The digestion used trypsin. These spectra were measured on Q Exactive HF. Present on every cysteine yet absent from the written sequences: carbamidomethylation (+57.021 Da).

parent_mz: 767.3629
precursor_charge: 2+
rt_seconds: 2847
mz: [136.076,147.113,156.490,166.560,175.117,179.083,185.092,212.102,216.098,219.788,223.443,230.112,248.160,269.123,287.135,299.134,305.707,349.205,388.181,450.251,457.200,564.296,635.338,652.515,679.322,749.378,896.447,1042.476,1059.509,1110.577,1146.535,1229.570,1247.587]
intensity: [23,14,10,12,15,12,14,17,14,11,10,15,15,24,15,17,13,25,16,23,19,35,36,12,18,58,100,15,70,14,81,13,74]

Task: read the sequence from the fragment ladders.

At charge 2+, a precursor m/z of 767.3629 gives a neutral mass of 1532.711 Da.

y series from the C-terminal end, starting value H2O + H+ (19.018):
y1 147.113: +128.095 = K
y2 248.160: +101.047 = T
y3 349.205: +101.045 = T
y4 450.251: +101.046 = T
y5 564.296: +114.045 = N
y6 635.338: +71.042 = A
y7 749.378: +114.040 = N
y8 896.447: +147.069 = F
y9 1059.509: +163.062 = Y
y10 1146.535: +87.026 = S
y11 1247.587: +101.052 = T
The last y ion falls 286.13 short of MH+, which corresponds to an unassigned stretch

From a start of one proton (1.007), the b ions read from the N-terminal end:
b 287.135: +286.128 = an unassigned stretch
b 388.181: +101.046 = T

So far the sequence reads <gap 286.128>TSYFNANTTTK, with masses in place of the unread parts.

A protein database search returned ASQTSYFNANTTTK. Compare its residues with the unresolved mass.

ASQ weighs 286.128, for the gap of 286.128.
Peptide mass: 1532.711 Da (calculated).

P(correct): 99%
Annotated peaks:
y1+	147.11
y2+	248.16
y3+	349.21
y4+	450.25
y5+	564.30
y6+	635.34
y7+	749.38
y8+	896.45
y9+	1059.51
y10+	1146.54
y11+	1247.59
b3+	287.14
b4+	388.18
y9-NH3+	1042.48
y11-H2O+	1229.57
y12-H2O++	679.32
b3-H2O+	269.12
b5-H2O+	457.20
internal-QT-H2O	212.10
internal-SQ	216.10
internal-QT	230.11
imm. Y	136.08